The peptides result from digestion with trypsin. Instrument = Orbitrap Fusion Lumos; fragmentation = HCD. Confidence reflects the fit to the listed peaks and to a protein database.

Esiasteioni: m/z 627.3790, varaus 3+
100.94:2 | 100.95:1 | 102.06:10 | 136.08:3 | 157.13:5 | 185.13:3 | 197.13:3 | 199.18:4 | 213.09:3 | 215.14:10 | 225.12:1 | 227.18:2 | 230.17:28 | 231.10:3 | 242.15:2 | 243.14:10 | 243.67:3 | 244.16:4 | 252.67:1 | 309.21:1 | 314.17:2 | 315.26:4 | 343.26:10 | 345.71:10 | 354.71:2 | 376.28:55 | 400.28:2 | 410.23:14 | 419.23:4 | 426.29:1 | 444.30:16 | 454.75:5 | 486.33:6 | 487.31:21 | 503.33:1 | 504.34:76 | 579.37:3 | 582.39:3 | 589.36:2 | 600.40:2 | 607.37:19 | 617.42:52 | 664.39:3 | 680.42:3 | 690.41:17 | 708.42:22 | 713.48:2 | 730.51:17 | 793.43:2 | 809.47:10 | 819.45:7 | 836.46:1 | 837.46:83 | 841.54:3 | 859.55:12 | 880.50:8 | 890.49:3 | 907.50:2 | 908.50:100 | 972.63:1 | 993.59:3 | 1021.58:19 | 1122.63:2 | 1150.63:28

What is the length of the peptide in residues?
12 residues in total.

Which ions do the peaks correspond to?
b6 (908.50); b5 (837.46); y2 (504.34); y1 (376.28); y3 (617.42); tag ion (230.17); b8 (1150.63); b4 (708.42); y2-NH3 (487.31); b7 (1021.58); b3 (607.37); b4-H2O (690.41); y4 (730.51); b2 (444.30); y5 (859.55); b1 (343.26); a5 (809.47); int(IE) (243.14); int(IE-CO) (215.14); immonium E (102.06); a6 (880.50); b5-H2O (819.45); y2-H2O (486.33); int(AI-CO) (157.13); a1 (315.26); int(IL-CO) (199.18); y2-NH3 2+ (244.16); a3 (579.37); b6-H2O (890.49); immonium Y (136.08); a7 (993.59); y5-H2O (841.54); int(TE) (231.10); int(AI) (185.13); a4 (680.42); int(TE-H2O) (213.09); a8 (1122.63); b3-H2O (589.36); y3-NH3 (600.40); int(LQ) (242.15); y4-NH3 (713.48); int(EAI) (314.17); int(IL) (227.18); y3 2+ (309.21); y2 2+ (252.67); y6 (972.63); b2-H2O (426.29); int(IE-H2O) (225.12)

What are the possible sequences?
1. (tmt)-LTYTEAIEILQK(tmt) (0.99)

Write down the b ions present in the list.
b1, b2, b3, b4, b5, b6, b7 and b8.

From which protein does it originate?
Asparagine--tRNA ligase (asnS, Q24MK1), residues 308 to 319.